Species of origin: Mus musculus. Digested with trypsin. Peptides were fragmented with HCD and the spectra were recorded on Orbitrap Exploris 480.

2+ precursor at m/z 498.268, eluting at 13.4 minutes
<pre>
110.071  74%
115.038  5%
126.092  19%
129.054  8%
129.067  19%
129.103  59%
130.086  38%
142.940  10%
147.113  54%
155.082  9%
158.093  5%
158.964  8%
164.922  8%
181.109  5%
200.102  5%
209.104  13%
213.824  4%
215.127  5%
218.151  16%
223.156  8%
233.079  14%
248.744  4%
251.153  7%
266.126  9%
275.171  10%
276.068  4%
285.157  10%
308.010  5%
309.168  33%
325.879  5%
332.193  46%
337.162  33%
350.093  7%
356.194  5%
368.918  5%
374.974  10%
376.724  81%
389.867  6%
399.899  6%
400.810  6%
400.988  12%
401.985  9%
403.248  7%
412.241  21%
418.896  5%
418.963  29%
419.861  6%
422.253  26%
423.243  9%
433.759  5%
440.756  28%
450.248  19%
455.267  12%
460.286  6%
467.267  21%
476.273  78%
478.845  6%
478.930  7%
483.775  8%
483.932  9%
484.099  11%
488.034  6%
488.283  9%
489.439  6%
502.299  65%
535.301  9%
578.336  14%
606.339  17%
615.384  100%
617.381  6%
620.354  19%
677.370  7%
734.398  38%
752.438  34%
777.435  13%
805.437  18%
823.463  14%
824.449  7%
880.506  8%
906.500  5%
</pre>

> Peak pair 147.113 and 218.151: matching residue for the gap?
They sit 71.038 apart, and that matches alanine (A) (residue mass 71.037).

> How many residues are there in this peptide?
10 residues.

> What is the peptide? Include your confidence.
#1 AGAHLK[+86.0004]GGAK - very strong

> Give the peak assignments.
110.07 (immonium H), 129.10 (y1-H2O), 147.11 (y1), 332.19 (y4), 130.09 (y1-NH3), 337.16 (b4), 309.17 (a4), 422.25 (a5), 450.25 (b5), 129.07 (b2), 218.15 (y2), 275.17 (y3), 266.13 (int. GAH), 200.10 (b3)

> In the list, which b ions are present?
b2, b3, b4 and b5.

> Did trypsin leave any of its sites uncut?
None present.

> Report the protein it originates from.
Glyceraldehyde-3-phosphate dehydrogenase (Gapdh, P16858), residues 106 to 115 (shared; other genes: 3).

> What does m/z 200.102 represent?
The peak at m/z 200.102 is the ion b3, which here means the first 3 residues (AGA), charge 1+.